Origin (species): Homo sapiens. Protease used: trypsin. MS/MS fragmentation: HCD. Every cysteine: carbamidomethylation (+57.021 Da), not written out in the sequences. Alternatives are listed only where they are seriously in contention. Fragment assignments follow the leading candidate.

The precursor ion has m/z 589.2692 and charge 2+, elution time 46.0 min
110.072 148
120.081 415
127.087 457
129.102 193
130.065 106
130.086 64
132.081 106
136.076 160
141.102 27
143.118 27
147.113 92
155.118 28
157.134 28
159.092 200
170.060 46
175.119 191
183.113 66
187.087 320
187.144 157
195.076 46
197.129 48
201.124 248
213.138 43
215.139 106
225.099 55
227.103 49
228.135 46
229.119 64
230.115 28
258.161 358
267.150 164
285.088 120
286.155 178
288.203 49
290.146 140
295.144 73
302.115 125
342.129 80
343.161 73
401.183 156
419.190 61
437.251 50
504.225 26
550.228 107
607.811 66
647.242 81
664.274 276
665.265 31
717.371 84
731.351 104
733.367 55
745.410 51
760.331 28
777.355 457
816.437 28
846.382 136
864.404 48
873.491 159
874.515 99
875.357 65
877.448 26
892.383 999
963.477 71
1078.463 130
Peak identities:
y1+ 175.119
y2+ 290.146
y3+ 419.190
y4+ 550.228
y5+ 664.274
y6+ 777.355
y7+ 892.383
y8+ 1078.463
b2+ 286.155
b3+ 401.183
y5-NH3+ 647.242
y6-NH3+ 760.331
y7-NH3+ 875.357
a2+ 258.161
internal DL-CO 201.124
internal LN 228.135
internal DL 229.119
internal WD 302.115
internal DLN 343.161
immonium W 159.092
Hits: {"VWDLNMEN[Deamidated]R": 0.99}
Precursor error: +0.4 ppm; Matched intensity: 48%; Cleavages seen: 8 of 8; Protein match: Serine/threonine-protein phosphatase 2A 55 kDa regulatory subunit B beta isoform (PPP2R2B, Q00005); Position in protein: 306-314; Taxon: Homo sapiens; Order not shown by the fragments: none